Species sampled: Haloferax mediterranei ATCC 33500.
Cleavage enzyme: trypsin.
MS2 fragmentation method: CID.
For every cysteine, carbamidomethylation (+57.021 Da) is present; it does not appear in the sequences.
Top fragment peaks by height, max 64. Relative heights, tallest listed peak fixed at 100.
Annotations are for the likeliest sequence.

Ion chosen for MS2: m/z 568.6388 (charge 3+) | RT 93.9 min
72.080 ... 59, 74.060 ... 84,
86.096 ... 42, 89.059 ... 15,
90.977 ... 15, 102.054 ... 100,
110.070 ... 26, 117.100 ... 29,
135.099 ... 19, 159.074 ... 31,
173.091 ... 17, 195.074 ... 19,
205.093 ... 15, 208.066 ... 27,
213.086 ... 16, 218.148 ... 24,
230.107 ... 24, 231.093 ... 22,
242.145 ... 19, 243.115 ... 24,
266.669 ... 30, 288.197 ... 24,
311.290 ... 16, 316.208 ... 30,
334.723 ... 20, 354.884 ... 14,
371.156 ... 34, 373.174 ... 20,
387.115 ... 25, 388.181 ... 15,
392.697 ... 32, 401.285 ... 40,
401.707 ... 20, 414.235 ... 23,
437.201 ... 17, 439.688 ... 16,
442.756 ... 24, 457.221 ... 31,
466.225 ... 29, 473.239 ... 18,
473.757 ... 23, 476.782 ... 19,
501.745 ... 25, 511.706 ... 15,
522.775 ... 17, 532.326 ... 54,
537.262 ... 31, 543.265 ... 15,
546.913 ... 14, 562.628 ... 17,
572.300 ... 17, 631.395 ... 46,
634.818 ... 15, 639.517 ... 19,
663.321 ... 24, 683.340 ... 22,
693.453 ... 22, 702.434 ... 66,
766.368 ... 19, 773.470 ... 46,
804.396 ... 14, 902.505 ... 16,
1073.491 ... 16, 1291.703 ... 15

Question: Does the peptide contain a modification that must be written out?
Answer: No, none to report.

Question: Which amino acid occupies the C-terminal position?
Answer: Residue: arginine (R).

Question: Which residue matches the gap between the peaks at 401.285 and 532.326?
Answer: A difference of 131.041 is observed; it matches methionine (M), residue mass 131.040.

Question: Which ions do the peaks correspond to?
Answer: 288.197 [y2 +LR]; 401.285 [y3 +I]; 532.326 [y4 +M]; 266.669 [y4 2+]; 631.395 [y5 +V]; 702.434 [y6 +A]; 773.470 [y7 +A]; 902.505 [y8 +E]; 414.235 [b4]; 1073.491 [b11]; 442.756 [y8-H2O 2+]; 213.086 [b2-NH3]; 683.340 [b7-H2O]; 74.060 [a1]; 562.628 [precursor-H2O 3+]; 373.174 [internal-ATEA]; 72.080 [imm. V]; 86.096 [imm. L/I]; 102.054 [imm. E]

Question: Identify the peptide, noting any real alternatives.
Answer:
1. TQAIESATEAAVMILR (prob. 0.99)

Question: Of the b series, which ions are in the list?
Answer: b4 and b11.

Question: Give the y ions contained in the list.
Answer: y2, y3, y4, y5, y6, y7 and y8.

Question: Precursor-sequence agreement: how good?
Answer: Calculation gives m/z 568.6381, hence an error of +1.3 ppm.